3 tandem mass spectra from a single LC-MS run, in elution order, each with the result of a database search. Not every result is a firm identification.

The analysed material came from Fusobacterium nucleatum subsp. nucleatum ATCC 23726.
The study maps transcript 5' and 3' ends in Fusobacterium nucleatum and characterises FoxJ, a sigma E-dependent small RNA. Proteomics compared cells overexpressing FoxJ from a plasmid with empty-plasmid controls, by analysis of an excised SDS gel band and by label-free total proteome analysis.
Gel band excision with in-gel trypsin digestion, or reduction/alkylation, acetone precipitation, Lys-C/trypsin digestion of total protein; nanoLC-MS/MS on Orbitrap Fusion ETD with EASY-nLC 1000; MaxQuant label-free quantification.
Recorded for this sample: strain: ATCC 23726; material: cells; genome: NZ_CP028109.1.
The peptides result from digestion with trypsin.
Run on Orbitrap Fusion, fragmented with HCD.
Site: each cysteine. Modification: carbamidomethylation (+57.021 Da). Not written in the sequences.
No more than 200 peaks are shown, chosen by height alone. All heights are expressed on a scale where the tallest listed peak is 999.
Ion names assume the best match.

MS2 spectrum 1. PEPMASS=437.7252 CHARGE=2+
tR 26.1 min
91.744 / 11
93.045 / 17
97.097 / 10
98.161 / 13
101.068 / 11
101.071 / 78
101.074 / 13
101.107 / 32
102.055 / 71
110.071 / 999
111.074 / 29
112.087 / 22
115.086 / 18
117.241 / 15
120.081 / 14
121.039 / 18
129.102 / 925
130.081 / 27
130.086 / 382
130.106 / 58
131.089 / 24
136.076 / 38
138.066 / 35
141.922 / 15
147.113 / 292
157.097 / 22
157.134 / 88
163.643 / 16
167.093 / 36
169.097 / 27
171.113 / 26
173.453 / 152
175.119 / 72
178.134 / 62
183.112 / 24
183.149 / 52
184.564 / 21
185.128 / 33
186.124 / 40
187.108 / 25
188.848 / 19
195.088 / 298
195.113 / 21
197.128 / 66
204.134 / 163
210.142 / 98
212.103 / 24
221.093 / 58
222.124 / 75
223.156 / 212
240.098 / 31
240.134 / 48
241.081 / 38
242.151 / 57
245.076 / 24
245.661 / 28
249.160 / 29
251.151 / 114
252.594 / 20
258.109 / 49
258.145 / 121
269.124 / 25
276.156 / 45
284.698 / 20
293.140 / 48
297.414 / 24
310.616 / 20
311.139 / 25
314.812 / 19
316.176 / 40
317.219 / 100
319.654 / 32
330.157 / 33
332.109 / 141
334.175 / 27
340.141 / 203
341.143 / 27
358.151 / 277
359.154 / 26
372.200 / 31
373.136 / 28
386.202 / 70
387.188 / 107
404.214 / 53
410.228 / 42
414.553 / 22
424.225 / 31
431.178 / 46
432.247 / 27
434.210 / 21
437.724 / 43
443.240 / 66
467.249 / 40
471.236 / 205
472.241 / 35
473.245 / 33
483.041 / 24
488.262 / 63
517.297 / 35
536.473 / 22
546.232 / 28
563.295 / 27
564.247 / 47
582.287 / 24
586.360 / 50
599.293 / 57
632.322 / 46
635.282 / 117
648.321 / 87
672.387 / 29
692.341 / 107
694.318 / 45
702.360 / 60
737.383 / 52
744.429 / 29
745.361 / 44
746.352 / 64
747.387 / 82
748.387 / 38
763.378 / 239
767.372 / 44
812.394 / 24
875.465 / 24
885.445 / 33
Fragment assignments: y1 +K (147.113); y2 +E (276.156); y3 +Q (404.214); y4 +I (517.297); y6 +GY (737.383); b2 +HG (195.088); b3 +Y (358.151); b4 +I (471.236); b5 +Q (599.293); y1-H2O (129.102); y1-NH3 (130.086); y2-H2O (258.145); y3-H2O (386.202); y3-NH3 (387.188); b3-H2O (340.141); a2 (167.093); a3 (330.157); a4 (443.240); precursor++ (437.724); int(GYI) (334.175); immonium Q (101.071); immonium K (101.107); immonium E (102.055); immonium H (110.071); immonium Y (136.076); immonium H isotope (111.074); y1-H2O isotope (130.106); y1-NH3 isotope (131.089); b3-H2O isotope (341.143); b3 isotope (359.154); b4 isotope (472.241)
Best match: HGYIQEK - 99%
Probably co-isolated: KVSEDIGK, 2+, precursor 438.25. Ions: y2 (204.134); y3 (317.219); y4 (432.247); y6 (648.321); y7 (747.387)

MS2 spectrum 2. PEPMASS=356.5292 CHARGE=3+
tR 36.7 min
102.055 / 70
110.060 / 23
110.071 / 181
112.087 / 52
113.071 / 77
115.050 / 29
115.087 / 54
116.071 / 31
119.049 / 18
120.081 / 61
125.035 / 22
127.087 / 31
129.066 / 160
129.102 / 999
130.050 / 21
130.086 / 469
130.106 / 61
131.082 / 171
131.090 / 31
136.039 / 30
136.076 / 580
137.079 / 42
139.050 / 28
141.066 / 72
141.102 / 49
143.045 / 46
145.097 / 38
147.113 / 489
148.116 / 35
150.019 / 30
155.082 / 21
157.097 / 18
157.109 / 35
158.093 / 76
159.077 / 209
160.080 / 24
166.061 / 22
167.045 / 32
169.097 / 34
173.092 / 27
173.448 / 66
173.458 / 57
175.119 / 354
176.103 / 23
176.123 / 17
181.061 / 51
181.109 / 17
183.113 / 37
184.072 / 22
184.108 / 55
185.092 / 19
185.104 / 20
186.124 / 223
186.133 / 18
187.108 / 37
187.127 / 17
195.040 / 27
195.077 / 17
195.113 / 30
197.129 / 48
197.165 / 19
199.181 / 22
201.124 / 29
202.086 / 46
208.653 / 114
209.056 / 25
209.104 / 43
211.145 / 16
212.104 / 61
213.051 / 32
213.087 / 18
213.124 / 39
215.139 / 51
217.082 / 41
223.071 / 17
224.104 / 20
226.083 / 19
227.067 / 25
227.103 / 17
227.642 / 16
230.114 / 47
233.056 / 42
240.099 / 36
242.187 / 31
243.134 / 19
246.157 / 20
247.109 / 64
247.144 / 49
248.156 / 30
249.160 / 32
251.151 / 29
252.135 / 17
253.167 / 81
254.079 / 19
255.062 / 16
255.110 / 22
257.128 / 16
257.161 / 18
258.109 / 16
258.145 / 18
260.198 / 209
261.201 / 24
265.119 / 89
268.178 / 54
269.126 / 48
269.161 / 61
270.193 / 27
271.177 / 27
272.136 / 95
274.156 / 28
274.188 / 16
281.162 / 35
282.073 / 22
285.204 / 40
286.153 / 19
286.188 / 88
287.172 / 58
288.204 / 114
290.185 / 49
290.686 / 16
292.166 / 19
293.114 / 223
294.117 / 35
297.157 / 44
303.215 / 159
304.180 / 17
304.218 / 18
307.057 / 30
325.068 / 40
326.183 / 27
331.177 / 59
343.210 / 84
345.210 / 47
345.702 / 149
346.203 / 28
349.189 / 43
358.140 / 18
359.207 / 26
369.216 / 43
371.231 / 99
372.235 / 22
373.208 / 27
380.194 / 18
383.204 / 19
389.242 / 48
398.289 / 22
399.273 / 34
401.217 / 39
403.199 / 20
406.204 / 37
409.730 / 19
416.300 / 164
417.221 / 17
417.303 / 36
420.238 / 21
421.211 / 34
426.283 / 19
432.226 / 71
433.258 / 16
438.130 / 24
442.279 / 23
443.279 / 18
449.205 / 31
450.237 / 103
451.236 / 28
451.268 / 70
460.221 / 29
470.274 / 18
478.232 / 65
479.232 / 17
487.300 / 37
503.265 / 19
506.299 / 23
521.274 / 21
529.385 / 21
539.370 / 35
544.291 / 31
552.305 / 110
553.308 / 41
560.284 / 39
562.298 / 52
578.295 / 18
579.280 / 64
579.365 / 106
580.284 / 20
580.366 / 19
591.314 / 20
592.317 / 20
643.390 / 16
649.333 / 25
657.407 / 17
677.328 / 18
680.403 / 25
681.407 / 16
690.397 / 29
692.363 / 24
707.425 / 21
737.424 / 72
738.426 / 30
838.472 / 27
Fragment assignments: y1 +K (147.113); y2 +I (260.198); y3 +E (389.242); y4 +Y (552.305); y5 +K (680.403); y6 +G (737.424); y6++ (369.216); y7 +T (838.472); b2 +TG (159.077); b3 +A (230.114); y1-H2O (129.102); y1-NH3 (130.086); y2-H2O (242.187); y3-H2O (371.231); b2-H2O (141.066); b3-H2O (212.104); a2 (131.082); int(TGK-H2O) (269.161); int(TGK) (287.172); int(GKY) (349.189); int(KYE-H2O) (403.199); int(KYE) (421.211); int(TGKY) (450.237); int(GKYE) (478.232); immonium E (102.055); immonium Y (136.076); y1-H2O isotope (130.106); y1-NH3 isotope (131.090); immonium Y isotope (137.079); y1 isotope (148.116); b2 isotope (160.080); y2 isotope (261.201); y3-H2O isotope (372.235); int(TGKY) isotope (451.236); int(GKYE) isotope (479.232); y4 isotope (553.308); y5 isotope (681.407); y6 isotope (738.426)
Best match: TGATGKYEIK - 99%

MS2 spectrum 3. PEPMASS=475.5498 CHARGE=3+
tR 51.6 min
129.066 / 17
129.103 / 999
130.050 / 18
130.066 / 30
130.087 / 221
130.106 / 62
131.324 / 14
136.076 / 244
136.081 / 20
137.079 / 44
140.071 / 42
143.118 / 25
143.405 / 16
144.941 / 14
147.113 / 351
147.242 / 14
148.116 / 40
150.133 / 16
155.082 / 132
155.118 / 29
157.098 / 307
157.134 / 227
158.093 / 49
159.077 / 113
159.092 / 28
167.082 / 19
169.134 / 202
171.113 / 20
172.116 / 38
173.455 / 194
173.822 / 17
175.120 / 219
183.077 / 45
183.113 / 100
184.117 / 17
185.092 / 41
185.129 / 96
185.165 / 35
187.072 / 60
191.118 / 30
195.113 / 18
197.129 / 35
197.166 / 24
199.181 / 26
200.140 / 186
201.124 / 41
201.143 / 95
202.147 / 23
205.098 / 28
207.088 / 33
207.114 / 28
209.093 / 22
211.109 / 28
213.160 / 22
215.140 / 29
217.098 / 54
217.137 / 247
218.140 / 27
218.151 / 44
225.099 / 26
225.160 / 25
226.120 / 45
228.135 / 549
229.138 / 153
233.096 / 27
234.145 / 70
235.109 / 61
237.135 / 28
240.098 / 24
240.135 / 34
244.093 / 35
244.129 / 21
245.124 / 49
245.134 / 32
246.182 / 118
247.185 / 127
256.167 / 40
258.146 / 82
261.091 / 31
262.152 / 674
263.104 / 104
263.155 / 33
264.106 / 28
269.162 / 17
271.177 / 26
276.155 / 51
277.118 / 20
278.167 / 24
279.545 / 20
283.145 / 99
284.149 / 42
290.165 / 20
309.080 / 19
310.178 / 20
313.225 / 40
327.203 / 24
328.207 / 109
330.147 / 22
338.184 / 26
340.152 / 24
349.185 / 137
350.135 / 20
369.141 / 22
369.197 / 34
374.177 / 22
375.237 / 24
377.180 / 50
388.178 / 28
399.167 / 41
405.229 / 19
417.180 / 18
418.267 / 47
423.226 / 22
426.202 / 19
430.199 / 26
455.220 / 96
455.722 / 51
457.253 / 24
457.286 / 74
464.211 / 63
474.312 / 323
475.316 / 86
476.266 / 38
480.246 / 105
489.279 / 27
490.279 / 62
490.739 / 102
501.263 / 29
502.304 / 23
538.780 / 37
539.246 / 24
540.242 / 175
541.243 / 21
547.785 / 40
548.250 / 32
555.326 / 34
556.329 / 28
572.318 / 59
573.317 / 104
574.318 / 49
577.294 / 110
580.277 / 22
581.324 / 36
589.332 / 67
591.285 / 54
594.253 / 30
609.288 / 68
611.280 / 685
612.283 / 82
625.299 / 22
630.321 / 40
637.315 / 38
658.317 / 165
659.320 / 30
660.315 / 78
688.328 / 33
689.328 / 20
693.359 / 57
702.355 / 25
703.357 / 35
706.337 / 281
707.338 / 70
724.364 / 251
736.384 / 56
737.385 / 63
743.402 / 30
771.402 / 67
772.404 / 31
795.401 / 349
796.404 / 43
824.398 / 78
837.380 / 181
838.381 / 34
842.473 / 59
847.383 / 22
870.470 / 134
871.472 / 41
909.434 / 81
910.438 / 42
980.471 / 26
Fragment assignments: y1 +K (147.113); y6 (693.359); b2 +AD (187.072); b3 +G (244.093); y1-H2O (129.103); y1-NH3 (130.087); y2-NH3 (244.129); y12-NH3++ (611.280); a2 (159.077); y1 isotope (148.116)
Best match: ADGENSSAFGVENK - 70%; alternatively ADGENSSAFGVNEK - 20%
Probably co-isolated: GVAIAYDSR, 2+, precursor 476.25. Ions: b2 (157.098); y1 (175.120); b3 (228.135); y2 (262.152); y3 (377.180); y4 (540.242); y6 (724.364); y7 (795.401)